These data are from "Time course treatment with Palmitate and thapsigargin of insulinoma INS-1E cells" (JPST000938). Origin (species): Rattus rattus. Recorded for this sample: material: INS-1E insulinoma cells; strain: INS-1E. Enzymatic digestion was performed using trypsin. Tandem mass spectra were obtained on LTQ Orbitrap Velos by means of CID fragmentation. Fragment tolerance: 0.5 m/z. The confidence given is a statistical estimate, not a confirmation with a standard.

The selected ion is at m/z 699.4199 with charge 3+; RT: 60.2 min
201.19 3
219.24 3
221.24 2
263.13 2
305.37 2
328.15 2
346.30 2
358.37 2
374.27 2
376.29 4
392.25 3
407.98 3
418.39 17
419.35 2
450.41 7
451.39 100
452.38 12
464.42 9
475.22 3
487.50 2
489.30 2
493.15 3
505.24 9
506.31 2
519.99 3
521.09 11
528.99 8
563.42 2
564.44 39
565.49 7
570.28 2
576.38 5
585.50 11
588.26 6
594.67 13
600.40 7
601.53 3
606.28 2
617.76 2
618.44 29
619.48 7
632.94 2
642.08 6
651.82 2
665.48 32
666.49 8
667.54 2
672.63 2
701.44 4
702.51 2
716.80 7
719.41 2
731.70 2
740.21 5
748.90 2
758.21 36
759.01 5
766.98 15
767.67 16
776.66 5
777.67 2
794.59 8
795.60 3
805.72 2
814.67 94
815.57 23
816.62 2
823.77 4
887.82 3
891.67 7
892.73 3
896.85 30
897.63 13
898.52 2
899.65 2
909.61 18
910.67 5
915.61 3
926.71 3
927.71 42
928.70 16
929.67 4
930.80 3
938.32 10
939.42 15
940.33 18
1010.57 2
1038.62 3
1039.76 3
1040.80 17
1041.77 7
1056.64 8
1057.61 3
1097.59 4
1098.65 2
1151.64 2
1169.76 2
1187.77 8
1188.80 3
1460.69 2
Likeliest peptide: (+304.21)-ISLPVILM(+15.99)DETLK(+304.21) [almost certain]
Modifications: an iTRAQ 8-plex tag on the N-terminus, oxidation on M8 and an iTRAQ 8-plex tag on K13
Precursor mass error: -2.2 ppm
Bonds covered: 10 of 12
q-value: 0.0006
Precursor neutral mass: 2095.238 Da
Residues the ladder does not order: S2-L3, P4-V5
Fragment ions: 418.39 -> b1, 419.35 -> b1 M+1, 451.39 -> y1, 452.38 -> y1 M+1, 464.42 -> b6^2+, 521.09 -> b7^2+, 528.99 -> y6^2+, 564.44 -> y2, 565.49 -> y2 M+1, 585.50 -> y7^2+ or b8-H2O^2+, 594.67 -> b8^2+, 600.40 -> b3-H2O, 601.53 -> b3-H2O M+1, 618.44 -> b3, 619.48 -> b3 M+1, 642.08 -> y8^2+, 665.48 -> y3, 666.49 -> y3 M+1, 740.21 -> y10^2+, 758.21 -> b11-H2O^2+, 766.98 -> b11^2+, 794.59 -> y4, 795.60 -> y4 M+1, 814.67 -> b5 or b12-H2O^2+, 891.67 -> y5-H2O, 892.73 -> y5-H2O M+1, 909.61 -> y5, 910.67 -> y5 M+1, 927.71 -> b6, 928.70 -> b6 M+1, 1038.62 -> y6-H2O, 1040.80 -> b7, 1041.77 -> b7 M+1, 1056.64 -> y6, 1057.61 -> y6 M+1, 1187.77 -> b8, 1188.80 -> b8 M+1